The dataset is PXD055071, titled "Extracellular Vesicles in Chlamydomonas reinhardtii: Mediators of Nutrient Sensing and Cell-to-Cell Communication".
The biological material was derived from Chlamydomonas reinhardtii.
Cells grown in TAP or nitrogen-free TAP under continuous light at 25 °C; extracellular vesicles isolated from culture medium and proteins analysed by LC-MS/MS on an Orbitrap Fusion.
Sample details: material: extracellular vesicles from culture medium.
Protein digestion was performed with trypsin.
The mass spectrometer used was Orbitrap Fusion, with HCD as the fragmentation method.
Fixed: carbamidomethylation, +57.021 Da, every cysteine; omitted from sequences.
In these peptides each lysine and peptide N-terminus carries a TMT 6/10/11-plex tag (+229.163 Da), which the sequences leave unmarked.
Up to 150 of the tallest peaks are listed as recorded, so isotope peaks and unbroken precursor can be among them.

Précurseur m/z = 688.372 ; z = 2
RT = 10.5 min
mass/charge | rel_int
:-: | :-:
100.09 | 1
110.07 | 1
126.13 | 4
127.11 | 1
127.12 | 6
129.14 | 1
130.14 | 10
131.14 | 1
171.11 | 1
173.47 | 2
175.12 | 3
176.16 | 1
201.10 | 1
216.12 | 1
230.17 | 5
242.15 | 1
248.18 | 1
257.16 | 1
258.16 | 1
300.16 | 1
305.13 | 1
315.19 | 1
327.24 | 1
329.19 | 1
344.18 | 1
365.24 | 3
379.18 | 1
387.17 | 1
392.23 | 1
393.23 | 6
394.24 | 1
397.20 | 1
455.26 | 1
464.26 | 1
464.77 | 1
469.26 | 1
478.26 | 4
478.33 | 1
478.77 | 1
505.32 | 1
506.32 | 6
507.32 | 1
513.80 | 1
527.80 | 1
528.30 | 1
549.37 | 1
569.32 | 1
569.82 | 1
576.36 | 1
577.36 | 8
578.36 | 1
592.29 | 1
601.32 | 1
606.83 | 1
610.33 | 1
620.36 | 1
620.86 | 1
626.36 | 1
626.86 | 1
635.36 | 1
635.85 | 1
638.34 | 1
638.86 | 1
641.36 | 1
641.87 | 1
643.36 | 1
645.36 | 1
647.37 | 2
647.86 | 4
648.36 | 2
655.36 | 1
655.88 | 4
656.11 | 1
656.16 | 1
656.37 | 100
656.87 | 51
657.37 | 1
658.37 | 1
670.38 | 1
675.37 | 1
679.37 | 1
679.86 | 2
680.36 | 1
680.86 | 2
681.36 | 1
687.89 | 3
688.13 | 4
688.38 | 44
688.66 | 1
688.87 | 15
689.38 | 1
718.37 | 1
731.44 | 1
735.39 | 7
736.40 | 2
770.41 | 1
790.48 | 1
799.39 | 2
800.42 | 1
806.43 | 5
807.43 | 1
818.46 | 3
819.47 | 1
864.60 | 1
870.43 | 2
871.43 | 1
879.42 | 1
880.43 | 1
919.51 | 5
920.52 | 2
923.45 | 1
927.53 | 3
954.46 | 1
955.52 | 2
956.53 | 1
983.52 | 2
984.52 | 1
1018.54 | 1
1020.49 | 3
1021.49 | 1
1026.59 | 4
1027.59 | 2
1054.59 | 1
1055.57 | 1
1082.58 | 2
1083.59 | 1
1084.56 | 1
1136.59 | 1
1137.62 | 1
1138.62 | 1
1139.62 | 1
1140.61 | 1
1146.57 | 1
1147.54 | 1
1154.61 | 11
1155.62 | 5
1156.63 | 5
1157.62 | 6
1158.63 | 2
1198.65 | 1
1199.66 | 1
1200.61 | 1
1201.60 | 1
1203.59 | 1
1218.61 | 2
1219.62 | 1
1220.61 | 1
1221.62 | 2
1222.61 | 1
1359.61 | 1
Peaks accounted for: 110.07 imm. H, 126.13 tag reporter, 127.12 tag reporter, 129.14 tag reporter, 130.14 tag reporter, 131.14 tag reporter, 175.12 y1, 230.17 cleaved tag, 258.16 y2-CH4SO, 305.13 y2-NH3, 365.24 a1, 393.23 b1, 394.24 b1 isotope, 469.26 b7-H2O++, 478.26 b7++, 478.33 a2, 478.77 b7++ isotope, 506.32 b2, 507.32 b2 isotope, 527.80 b8++, 528.30 b8++ isotope, 577.36 b3, 578.36 b3 isotope, 601.32 b9++, 638.34 y6-CH4SO, 656.37 p-CH4SO++, 656.87 p-CH4SO++ isotope, 657.37 p-CH4SO++ 2nd isotope, 679.37 p-H2O++, 679.86 p-NH3++, 680.36 p-NH3++ isotope, 735.39 y7-CH4SO, 736.40 y7-CH4SO isotope, 799.39 y7, 806.43 y8-CH4SO, 807.43 y8-CH4SO isotope, 818.46 b6, 870.43 y8, 871.43 y8 isotope, 919.51 y9-CH4SO, 920.52 y9-CH4SO isotope, 927.53 a7, 955.52 b7, 956.53 b7 isotope, 983.52 y9, 984.52 y9 isotope, 1026.59 a8, 1027.59 a8 isotope, 1054.59 b8
Call: YLAPGSHVM[Oxidation]R 99%
Explained intensity: 61%
Bond coverage: 7 of 9
Organism: Chlamydomonas reinhardtii
Precursor neutral mass: 1374.729 Da